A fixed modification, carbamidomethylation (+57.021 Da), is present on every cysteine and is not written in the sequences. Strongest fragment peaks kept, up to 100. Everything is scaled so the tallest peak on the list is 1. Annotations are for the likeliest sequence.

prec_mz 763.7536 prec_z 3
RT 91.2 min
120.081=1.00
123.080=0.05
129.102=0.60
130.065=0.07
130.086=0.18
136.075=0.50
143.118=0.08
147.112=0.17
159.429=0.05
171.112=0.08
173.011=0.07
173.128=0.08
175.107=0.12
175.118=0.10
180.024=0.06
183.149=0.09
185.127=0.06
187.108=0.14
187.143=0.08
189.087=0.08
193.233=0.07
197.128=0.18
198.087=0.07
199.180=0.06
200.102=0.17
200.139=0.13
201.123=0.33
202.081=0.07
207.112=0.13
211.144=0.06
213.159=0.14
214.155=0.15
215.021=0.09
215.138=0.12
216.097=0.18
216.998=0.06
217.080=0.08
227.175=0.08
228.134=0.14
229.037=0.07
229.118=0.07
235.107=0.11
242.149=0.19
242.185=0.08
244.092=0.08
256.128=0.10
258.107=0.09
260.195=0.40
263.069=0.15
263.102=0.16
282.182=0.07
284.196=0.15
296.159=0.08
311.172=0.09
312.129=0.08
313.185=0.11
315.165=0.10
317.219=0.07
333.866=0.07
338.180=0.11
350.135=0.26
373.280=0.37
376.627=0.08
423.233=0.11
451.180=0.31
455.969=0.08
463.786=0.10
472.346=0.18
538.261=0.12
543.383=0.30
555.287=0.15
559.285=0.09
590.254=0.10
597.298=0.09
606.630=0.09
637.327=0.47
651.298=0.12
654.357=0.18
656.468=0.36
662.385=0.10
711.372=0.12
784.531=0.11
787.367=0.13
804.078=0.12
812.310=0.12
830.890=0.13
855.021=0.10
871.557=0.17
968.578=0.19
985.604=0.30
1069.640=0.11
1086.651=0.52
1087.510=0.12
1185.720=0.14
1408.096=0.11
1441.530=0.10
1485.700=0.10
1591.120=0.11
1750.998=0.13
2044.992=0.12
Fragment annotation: 120.081 immonium F | 129.102 y1-H2O | 130.086 y1-NH3 | 143.118 internal AV-CO | 147.112 y1 | 171.112 internal AV | 173.128 internal VT-CO | 185.127 internal LA | 187.143 y3++ | 189.087 internal TS | 198.087 internal TN-H2O | 199.180 internal LL-CO | 200.102 internal AQ | 201.123 internal VT | 202.081 internal NS | 207.112 internal SF-CO | 213.159 internal VL | 214.155 a2 | 216.097 internal TN | 227.175 internal LL | 235.107 internal SF | 242.149 b2 | 242.185 y2-H2O | 260.195 y2 | 263.102 internal FD | 284.196 internal LAV | 296.159 b3-NH3 | 313.185 b3 | 315.165 internal NVT | 350.135 internal SFD | 373.280 y3 | 423.233 b4-H2O | 451.180 internal TSFD | 472.346 y4 | 538.261 b5-NH3 | 543.383 y5 | 555.287 b5 | 637.327 b6-NH3 | 654.357 b6 | 656.468 y6 | 784.531 y7 | 871.557 y8 | 968.578 y9-NH3 | 985.604 y9 | 1086.651 y10 | 1087.510 b10-NH3 | 1185.720 y11
Peptide candidates:
- QLAQNVTSFDVTNSQLAVLLK (confidence 0.99)
PTMs: none; Elemental formula: C101H169N27O33; Theoretical neutral mass: 2288.2376 Da; Error: +0.6 ppm; Intensity explained: 63%; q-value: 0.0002; Protein: Nucleoporin NUP159 (NUP159, P40477); Measured neutral mass: 2288.239 Da; Order taken from the database: Q1-L2, Q4-N5, T7-D10

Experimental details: Derived from Saccharomyces cerevisiae. Sample details: strain: BY4742 derivative; material: purified oligosaccharyltransferase complex; genotype: OST3 complex only (ost6 deletion, OST3 overexpression, OST4-1D4 tag); extract: tryptic peptides, EndoH deglycosylated. Protease for the digest: trypsin. Acquisition details: instrument Q Exactive, fragmentation HCD.